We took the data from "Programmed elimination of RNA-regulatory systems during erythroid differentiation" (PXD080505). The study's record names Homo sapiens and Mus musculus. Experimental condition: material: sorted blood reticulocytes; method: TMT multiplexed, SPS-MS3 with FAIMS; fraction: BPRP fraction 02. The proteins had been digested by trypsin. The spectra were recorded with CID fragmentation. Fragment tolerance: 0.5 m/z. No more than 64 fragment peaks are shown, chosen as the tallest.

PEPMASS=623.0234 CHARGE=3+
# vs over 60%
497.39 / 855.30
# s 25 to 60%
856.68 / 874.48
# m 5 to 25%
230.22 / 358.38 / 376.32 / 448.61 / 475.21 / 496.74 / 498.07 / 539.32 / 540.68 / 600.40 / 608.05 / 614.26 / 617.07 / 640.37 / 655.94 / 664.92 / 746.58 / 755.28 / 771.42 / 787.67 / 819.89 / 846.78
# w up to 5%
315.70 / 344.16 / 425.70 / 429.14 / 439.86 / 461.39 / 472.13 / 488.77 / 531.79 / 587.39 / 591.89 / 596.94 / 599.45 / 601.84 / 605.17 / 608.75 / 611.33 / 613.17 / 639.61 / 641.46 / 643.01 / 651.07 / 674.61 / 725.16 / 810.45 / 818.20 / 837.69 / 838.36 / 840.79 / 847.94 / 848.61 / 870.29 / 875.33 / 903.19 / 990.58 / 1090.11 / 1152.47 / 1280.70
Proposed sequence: [TMT6plex]-K[TMT6plex]QYDSFTYK[TMT6plex]
Reliability: 0.99
Modified residues: a TMT 6/10/11-plex tag on the N-terminus, a TMT 6/10/11-plex tag on K1 and a TMT 6/10/11-plex tag on K9; Molecular formula: C79[13C]12H138N15[15N]3O23; Precursor error: -0.6 ppm; Explained intensity: 44%; Backbone bonds with an ion: 8 of 8; Measured neutral mass: 1866.048 Da; Order not fixed by the main ion series: none
Assigned peaks:
| m/z | ion |
|---|---|
| 497.39 | b4^2 |
| 874.48 | y5 |
| 617.07 | prec-H2O^3 |
| 539.32 | y2 |
| 640.37 | y3 |
| 664.92 | b7^2 |
| 540.68 | b5^2 |
| 614.26 | b6^2 |
| 746.58 | b8^2 |
| 376.32 | y1 |
| 875.33 | y5 isotope |
| 439.86 | b3^2 |
| 587.39 | b1 |
| 1152.47 | y7 |
| 1280.70 | y8 |
| 641.46 | y3 isotope |